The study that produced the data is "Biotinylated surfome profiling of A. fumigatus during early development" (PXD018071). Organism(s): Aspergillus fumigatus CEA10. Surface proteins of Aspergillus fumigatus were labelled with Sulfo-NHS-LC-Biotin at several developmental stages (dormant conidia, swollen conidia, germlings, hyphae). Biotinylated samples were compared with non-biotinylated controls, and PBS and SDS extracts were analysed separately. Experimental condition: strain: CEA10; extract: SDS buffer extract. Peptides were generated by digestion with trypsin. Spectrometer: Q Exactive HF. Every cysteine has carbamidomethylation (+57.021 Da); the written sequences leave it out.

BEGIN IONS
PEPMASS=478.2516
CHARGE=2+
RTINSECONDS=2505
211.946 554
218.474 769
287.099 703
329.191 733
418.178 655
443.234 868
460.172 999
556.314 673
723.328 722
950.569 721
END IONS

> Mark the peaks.
329.191 y3, 443.234 y4, 556.314 y5, 287.099 b3

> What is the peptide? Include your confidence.
DGNLLNPGR
Probability: 99%

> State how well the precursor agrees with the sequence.
m/z calculated: 478.2514. Resulting error: +0.4 ppm.

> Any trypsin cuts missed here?
There are none.